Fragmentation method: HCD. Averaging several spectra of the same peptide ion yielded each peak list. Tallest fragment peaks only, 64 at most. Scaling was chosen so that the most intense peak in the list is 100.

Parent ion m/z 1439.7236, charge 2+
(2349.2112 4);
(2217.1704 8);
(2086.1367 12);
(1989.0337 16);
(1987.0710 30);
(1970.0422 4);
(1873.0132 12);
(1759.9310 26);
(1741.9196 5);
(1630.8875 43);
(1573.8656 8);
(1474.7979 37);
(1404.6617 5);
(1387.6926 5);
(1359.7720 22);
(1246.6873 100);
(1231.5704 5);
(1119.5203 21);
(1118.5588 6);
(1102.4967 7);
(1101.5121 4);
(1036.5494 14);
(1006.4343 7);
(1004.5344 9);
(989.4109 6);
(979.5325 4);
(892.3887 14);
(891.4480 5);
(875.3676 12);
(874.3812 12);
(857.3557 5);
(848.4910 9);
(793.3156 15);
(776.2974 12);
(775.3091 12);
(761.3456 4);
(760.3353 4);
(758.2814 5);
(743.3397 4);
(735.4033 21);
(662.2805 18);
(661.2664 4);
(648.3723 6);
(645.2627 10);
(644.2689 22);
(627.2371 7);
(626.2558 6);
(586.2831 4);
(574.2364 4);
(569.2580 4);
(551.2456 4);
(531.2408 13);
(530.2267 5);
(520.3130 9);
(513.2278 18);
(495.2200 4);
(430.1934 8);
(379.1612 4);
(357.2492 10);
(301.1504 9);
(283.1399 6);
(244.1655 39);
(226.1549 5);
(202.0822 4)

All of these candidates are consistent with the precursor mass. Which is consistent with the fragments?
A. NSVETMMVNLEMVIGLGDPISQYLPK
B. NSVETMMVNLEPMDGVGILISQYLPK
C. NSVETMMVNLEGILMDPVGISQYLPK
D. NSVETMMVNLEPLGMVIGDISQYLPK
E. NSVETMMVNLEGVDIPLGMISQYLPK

E, that is, NSVETMMVNLEGVDIPLGMISQYLPK. Matches among the b and y ions: 21 for A, 21 for B, 22 for C, 21 for D and 28 for E.

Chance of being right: 99%
Explained peaks: 1246.6873 y11; 1630.8875 y15; 244.1655 y2; 1474.7979 y13; 1987.0710 y18; 1759.9310 y16; 644.2689 b6-18; 1359.7720 y12; 1119.5203 b10; 735.4033 y6; 513.2278 b5-18; 662.2805 b6; 793.3156 b7; 892.3887 b8; 1036.5494 y9; 531.2408 b5; 2086.1367 y19; 1873.0132 y17; 776.2974 b7-17; 775.3091 b7-18; 875.3676 b8-17; 874.3812 b8-18; 357.2492 y3; 645.2627 b6-18 13C; 301.1504 b3; 848.4910 y7; 520.3130 y4; 2217.1704 y20; 1573.8656 y14; 430.1934 b4; 1102.4967 b10-17; 1006.4343 b9; 989.4109 b9-17; 283.1399 b3-18; 648.3723 y5; 1741.9196 y16-18; 226.1549 y2-18; 1404.6617 b13; 1970.0422 y18-17; 1101.5121 b10-18; 202.0822 b2; 979.5325 y8; 379.1612 int(SQY)